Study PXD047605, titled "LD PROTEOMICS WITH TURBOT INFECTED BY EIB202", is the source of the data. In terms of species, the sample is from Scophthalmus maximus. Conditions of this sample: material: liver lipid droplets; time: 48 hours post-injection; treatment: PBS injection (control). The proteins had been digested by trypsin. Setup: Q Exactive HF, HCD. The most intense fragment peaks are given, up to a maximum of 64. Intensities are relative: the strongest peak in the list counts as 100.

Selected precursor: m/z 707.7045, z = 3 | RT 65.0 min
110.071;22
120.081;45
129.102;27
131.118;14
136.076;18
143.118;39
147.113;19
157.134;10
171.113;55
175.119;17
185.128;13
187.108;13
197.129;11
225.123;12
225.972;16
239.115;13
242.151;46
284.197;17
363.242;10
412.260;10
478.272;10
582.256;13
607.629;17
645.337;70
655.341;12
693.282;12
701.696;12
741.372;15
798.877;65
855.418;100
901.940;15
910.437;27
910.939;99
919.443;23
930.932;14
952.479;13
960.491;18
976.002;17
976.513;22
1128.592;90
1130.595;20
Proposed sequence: VAIQLN(+0.98)DTHPAMAIPELMR
Probability correct: 0.90
Modifications: deamidation on N6
Elemental formula: C92H153N25O28S2
Precursor mass error: +7.5 ppm
Explained intensity: 70%
Bond coverage: 9 of 18
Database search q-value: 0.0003
Measured neutral mass: 2120.092 Da
Order not shown by the fragments: V1-A2, D7-H9, P10-A11, M12-I14, P15-M18
Peak assignments: immonium H at 110.071 | a2 at 143.118 | internal-AI-CO at 157.134 | b2 at 171.113 | y1 at 175.119 | internal-AI at 185.128 | internal-TH at 239.115 | internal-IQ at 242.151 | b3 at 284.197 | b4 at 412.260 | y5 at 645.337 | p-H2O^3 at 701.696 | y13^2 at 741.372 | y14^2 at 798.877 | y15^2 at 855.418 | y16-H2O^2 at 910.437 | y16-NH3^2 at 910.939 | y16^2 at 919.443 | y8 at 960.491 | y17^2 at 976.002 | y10 at 1128.592